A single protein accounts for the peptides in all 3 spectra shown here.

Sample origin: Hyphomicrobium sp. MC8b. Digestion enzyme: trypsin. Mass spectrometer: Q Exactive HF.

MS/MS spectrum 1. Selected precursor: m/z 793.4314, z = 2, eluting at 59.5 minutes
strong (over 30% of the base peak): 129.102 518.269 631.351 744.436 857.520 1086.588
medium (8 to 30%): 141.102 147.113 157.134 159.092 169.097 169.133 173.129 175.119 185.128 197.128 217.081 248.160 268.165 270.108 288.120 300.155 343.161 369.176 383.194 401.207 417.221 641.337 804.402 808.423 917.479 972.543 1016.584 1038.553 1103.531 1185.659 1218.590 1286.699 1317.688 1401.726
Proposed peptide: IADTVNDIIITNQR (prob. 99%)
Peak labels: a2 at 157.134; y1 at 175.119; b2 at 185.128; int DT at 217.081; int ADT-18 at 270.108; int ADT at 288.120; b3 at 300.155; int NDI at 343.161; b4-18 at 383.194; b4 at 401.207; y3 at 417.221; y4 at 518.269; y5 at 631.351; y6 at 744.436; y7 at 857.520; y8 at 972.543; y9 at 1086.588; y10 at 1185.659; y11 at 1286.699; y12 at 1401.726

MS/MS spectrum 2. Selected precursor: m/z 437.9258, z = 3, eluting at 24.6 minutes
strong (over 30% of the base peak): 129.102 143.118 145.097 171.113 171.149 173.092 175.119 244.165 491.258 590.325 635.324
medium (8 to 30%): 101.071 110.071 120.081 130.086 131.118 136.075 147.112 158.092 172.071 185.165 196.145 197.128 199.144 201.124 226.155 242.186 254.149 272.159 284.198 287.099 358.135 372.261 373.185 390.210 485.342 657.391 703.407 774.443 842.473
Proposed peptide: VVTAVANGDLKPK (prob. 99%)
Peak labels: y1-18 at 129.102; y1-17 at 130.086; y1 at 147.112; a2 at 171.149; b2 at 199.144; y2-18 at 226.155; y2 at 244.165; int VTA-18 at 254.149; int VTA at 272.159; int NGD at 287.099; int ANGD at 358.135; y3 at 372.261; y4 at 485.342; y6 at 657.391; y8 at 842.473
Another precursor seems to contribute: VALVTGGTR, 2+, precursor 437.26. Ions: b2 at 171.113; y1 at 175.119; b3 at 284.198; y4 at 390.210; y5 at 491.258; y6 at 590.325; y7 at 703.407; y8 at 774.443

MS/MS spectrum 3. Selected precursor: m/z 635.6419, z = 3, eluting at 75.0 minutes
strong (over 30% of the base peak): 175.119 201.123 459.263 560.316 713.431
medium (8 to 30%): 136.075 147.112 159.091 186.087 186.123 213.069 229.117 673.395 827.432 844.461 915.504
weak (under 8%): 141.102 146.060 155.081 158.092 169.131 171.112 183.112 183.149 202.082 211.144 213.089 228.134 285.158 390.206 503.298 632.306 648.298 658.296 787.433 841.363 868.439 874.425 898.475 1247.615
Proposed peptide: DLTDNVNSMAGNLTGQVR (prob. 99%)
Peak labels: y1-17 at 158.092; y1 at 175.119; int GQ at 186.087; a2 at 201.123; int NS at 202.082; int NL at 228.134; b2 at 229.117; y4 at 459.263; y5 at 560.316; b6 at 658.296; y6 at 673.395; y7 at 787.433; y8-17 at 827.432; b8-18 at 841.363; y8 at 844.461; y9-17 at 898.475; y9 at 915.504; y12 at 1247.615

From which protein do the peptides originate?
histidine kinase (SAMN04488557_1675, A0A1I7NDD5, Hyphomicrobium facile).